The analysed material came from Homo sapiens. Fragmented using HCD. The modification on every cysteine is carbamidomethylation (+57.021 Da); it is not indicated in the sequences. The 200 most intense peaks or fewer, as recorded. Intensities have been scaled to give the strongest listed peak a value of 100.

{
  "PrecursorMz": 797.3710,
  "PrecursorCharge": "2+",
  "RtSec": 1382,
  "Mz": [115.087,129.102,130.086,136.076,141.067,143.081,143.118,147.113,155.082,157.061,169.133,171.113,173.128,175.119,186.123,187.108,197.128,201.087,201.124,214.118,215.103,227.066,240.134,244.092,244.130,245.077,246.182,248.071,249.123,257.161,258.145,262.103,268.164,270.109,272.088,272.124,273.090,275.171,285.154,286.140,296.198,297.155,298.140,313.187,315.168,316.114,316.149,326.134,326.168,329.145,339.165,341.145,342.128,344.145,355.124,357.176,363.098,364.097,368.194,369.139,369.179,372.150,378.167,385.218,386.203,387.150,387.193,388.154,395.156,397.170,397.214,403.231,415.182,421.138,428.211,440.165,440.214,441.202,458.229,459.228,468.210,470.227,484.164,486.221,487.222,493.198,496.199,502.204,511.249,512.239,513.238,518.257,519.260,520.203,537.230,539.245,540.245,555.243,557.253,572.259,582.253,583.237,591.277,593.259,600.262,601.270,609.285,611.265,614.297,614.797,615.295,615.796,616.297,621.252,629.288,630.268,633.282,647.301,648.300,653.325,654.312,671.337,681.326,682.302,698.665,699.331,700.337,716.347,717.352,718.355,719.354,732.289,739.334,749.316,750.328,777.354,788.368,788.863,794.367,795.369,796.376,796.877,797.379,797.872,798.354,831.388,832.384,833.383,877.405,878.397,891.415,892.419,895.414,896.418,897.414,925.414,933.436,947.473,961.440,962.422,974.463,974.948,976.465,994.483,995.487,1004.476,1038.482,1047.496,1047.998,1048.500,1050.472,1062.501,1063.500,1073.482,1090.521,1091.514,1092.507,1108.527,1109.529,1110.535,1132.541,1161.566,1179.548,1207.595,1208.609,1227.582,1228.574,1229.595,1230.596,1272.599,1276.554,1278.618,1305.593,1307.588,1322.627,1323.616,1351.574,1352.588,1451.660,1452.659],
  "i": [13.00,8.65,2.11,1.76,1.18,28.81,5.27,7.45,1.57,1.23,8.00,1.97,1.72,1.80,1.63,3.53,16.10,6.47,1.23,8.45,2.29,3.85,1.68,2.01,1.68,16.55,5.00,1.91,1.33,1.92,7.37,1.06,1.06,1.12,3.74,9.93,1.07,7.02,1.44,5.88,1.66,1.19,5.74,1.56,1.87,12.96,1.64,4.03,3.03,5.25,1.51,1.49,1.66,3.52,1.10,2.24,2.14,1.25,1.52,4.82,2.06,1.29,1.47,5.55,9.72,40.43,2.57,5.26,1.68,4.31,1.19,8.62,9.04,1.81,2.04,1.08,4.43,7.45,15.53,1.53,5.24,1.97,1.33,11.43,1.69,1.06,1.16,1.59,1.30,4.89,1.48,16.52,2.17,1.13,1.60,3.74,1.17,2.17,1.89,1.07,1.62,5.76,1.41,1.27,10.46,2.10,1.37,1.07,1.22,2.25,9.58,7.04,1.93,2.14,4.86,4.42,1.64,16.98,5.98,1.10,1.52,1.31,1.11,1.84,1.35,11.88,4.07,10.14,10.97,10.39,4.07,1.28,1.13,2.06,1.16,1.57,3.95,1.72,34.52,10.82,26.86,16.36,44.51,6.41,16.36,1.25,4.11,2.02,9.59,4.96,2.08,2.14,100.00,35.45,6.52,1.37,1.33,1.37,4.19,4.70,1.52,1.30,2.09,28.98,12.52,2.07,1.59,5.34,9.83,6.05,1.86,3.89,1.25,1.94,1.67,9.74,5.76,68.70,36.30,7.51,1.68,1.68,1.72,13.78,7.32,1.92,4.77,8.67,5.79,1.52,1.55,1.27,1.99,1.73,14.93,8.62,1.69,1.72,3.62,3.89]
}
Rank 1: AAEDVNVTFEDQQK
Confidence in the match: very high
Also possible: none
Molecular formula: C67H104N18O27; Source protein: Prefoldin subunit 4 (PFDN4, Q9NQP4); Taxon: Homo sapiens; Residues whose order the peaks leave open: none
Labelled peaks:
mz,ion
115.087,a(2)
129.102,y(1)-H2O
130.086,y(1)-NH3
143.081,b(2)
147.113,y(1)
173.128,internal VT-CO
186.123,internal VN-CO
187.108,internal DV-CO
201.087,internal AE
201.124,internal VT
214.118,internal VN
215.103,internal DV
227.066,internal ED-H2O
244.092,internal DQ
244.130,a(3)
245.077,internal ED
249.123,internal TF
257.161,y(2)-H2O
258.145,y(2)-NH3
272.124,b(3)
275.171,y(2)
297.155,internal NVT-H2O
313.187,internal VNV
315.168,internal NVT
316.114,internal AED
326.134,internal EDV-H2O
329.145,internal DVN
344.145,internal EDV
369.139,b(4)-H2O
372.150,internal DQQ
378.167,internal TFE
385.218,y(3)-H2O
386.203,y(3)-NH3
387.150,b(4)
388.154,b(4) M+1
403.231,y(3)
415.182,internal AEDV
428.211,internal DVNV
468.210,b(5)-H2O
486.221,b(5)
487.222,b(5) M+1
518.257,y(4)
519.260,y(4) M+1
520.203,internal FEDQ
582.253,b(6)-H2O
583.237,b(6)-NH3
600.262,b(6)
601.270,b(6) M+1
629.288,y(5)-H2O
630.268,y(5)-NH3
647.301,y(5)
648.300,y(5) M+1
671.337,a(7)
681.326,b(7)-H2O
682.302,b(7)-NH3
699.331,b(7)
700.337,b(7) M+1
788.368,precursor-H2O++
788.863,precursor-H2O++ M+1
794.367,y(6)
795.369,y(6) M+1
877.405,y(7)-H2O
878.397,y(7)-NH3
895.414,y(7)
896.418,y(7) M+1
897.414,y(7) M+2
976.465,y(8)-H2O
994.483,y(8)
995.487,y(8) M+1
1090.521,y(9)-H2O
1108.527,y(9)
1109.529,y(9) M+1
1110.535,y(9) M+2
1207.595,y(10)
1208.609,y(10) M+1
1305.593,y(11)-NH3
1322.627,y(11)
1451.660,y(12)
1452.659,y(12) M+1